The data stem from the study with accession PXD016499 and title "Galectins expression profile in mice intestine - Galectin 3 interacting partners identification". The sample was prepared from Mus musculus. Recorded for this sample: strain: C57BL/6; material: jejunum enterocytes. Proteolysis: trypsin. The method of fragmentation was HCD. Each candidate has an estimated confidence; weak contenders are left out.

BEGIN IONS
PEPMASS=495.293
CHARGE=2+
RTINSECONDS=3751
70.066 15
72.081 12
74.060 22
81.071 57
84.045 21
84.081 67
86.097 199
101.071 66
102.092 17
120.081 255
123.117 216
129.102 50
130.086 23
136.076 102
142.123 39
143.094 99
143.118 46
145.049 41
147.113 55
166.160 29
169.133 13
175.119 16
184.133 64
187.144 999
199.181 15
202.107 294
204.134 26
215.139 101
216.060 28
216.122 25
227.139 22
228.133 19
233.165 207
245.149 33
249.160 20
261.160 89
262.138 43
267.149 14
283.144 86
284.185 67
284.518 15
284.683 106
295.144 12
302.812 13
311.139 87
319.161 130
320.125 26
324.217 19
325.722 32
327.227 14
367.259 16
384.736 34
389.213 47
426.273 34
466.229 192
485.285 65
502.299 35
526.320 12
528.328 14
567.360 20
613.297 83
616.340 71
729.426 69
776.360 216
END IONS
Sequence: FLINLGQGK
Certainty: very high
Other possibilities: none found
PTMs: none; Elemental formula: C46H76N12O12; Calculated mass: 988.5706 Da; Matched intensity: 26%; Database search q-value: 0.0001
Explained peaks: 147.113: y1 | 204.134: y2 | 389.213: y4 | 502.299: y5 | 616.340: y6 | 729.426: y7 | 261.160: b2 | 129.102: y1-H2O | 130.086: y1-NH3 | 233.165: a2 | 84.045: imm(Q-NH3) | 84.081: imm(K-NH3) | 86.097: imm(L/I) | 101.071: imm(Q) | 120.081: imm(F)
Further peaks fit a co-eluting peptide: TIYFFGDK (2+), giving 215.139: b2 | 262.138: y2 | 319.161: y3 | 466.229: y4 | 613.297: y5 | 776.360: y6